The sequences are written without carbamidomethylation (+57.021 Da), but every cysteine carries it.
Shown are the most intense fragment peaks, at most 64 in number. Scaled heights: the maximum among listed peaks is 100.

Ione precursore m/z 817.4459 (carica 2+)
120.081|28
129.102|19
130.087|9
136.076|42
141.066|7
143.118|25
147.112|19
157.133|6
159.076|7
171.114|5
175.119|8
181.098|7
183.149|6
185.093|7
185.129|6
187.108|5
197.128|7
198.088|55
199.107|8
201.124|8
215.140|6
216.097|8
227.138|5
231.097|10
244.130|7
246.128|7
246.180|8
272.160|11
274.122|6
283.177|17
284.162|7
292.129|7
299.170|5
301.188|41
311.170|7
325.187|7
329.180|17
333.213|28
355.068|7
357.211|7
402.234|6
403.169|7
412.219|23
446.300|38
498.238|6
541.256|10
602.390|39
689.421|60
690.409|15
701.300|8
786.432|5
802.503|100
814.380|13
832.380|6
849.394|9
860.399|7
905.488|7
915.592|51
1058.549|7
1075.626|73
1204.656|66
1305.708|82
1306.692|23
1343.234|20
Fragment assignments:
147.112	y1 +K
246.180	y2 +V
333.213	y3 +S
446.300	y4 +L
602.390	y6 +GV
689.421	y7 +S
802.503	y8 +L
915.592	y9 +I
1075.626	y10 +C
1204.656	y11 +E
1305.708	y12 +T
159.076	b2 +GT
216.097	b3 +G
329.180	b4 +L
832.380	b8
129.102	y1-H2O
130.087	y1-NH3
141.066	b2-H2O
198.088	b3-H2O
311.170	b4-H2O
412.219	b5-H2O
541.256	b6-H2O
701.300	b7-H2O
814.380	b8-H2O
301.188	a4
143.118	int GL-CO
171.114	int GL
187.108	int SV
197.128	int LT-H2O
201.124	int LS
215.140	int LT
231.097	int TE
244.130	int SGV
246.128	int CI-CO
272.160	int TGL
274.122	int CI
357.211	int LSGV
Interpretation: GTGLTECILSGVLSVK - near certain, 99%
Elemental formula: C70H124N18O24S
Precursor mass error: +1.0 ppm
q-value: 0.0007
Species: Verticillium dahliae
Specificity: one end was not made by the enzyme

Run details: Species of origin: Verticillium dahliae JR2. Sample conditions: strain: JR2; material: mycelium; medium: potato dextrose medium; time: 72 h growth; extract: GFP-Trap affinity pull-down. Proteolysis: trypsin. The spectra were recorded on Q Exactive HF. Note that fragments of known charge are reported as if singly charged.